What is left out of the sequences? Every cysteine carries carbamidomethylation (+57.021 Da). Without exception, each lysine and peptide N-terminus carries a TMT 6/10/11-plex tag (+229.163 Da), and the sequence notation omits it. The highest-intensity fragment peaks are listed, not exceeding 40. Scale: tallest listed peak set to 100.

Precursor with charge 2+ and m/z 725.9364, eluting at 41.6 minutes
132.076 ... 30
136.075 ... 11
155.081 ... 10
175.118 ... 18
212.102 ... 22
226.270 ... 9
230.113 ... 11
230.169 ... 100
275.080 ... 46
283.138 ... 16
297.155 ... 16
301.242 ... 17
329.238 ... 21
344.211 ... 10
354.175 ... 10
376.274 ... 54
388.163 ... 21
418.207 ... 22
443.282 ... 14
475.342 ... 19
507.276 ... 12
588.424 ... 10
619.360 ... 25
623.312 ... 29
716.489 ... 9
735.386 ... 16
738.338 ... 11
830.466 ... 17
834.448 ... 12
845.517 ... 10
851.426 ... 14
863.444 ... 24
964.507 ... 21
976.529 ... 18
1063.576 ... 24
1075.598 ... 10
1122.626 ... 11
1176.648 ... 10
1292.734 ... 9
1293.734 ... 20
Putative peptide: VNYEQIVK, probability 99%
Calculated monoisotopic mass: 1449.8597 Da | Cleavages seen: 7 of 7 | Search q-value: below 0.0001 | Protein match: Max-like protein X (MLX, Q9UH92) | Residues: 213-220 | Organism: Homo sapiens | Precursor neutral mass: 1449.858 Da | Stretches of unproven order: none
Identified fragments:
- imm Y, 136.08
- whole tag, 230.17
- a1, 301.24
- b1, 329.24
- y1, 376.27
- b2, 443.28
- y2, 475.34
- y3, 588.42
- y4, 716.49
- b4, 735.39
- y5, 845.52
- b5, 863.44
- b6, 976.53
- b7, 1075.60
- y7, 1122.63

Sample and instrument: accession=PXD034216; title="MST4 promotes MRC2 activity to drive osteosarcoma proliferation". The biological material was derived from Homo sapiens. The sample: strain: SaOS-2; material: osteosarcoma cells; tmt mix: MST4 overexpression and empty vector control, three replicates each. Proteins were cut into peptides with trypsin. The fragmentation method was HCD, and the measurements were made on Orbitrap Fusion.